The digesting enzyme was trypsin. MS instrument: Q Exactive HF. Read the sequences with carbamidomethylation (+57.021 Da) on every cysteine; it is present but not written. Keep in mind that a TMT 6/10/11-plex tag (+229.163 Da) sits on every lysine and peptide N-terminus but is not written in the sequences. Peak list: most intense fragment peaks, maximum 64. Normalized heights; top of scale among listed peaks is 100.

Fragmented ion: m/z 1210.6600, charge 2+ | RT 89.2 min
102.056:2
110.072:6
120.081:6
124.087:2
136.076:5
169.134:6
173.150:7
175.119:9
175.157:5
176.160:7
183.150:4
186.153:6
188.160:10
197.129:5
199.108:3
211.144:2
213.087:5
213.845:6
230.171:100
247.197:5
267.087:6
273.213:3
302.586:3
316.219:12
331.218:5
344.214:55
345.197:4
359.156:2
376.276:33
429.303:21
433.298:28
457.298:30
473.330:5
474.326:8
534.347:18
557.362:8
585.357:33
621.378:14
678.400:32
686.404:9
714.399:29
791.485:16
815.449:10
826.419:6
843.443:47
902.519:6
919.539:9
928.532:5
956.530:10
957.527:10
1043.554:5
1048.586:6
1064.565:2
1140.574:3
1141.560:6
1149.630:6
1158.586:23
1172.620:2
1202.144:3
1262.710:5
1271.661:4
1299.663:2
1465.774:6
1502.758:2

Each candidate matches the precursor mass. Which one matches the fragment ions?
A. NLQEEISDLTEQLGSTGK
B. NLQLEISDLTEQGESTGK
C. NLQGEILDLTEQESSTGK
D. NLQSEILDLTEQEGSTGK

A = NLQEEISDLTEQLGSTGK. Count of matched b and y ions: 19 for A, 7 for B, 7 for C and 8 for D.

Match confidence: 0.99
Peak assignments:
  230.17 tag ion
  344.21 b1+
  843.44 b5+
  376.28 y1+
  585.36 b3+
  678.40 y5+
  457.30 b2+
  714.40 b4+
  433.30 y2+
  1158.59 b8+
  429.30 a2+
  534.35 y3+
  791.49 y6+
  621.38 y4+
  316.22 a1+
  957.53 b6+ M+1
  815.45 a5+
  956.53 b6+
  686.40 a4+
  919.54 y7+
  557.36 a3+
  1141.56 b8-NH3+
  1149.63 y9+
  826.42 b5-NH3+
  902.52 y7-NH3+
  1048.59 y8+
  928.53 a6+
  1262.71 y10+
  1043.55 b7+
  1271.66 b9+
  1202.14 prec-NH3++
  1140.57 b8-H2O+
  102.06 E immonium
  359.16 internal TEQ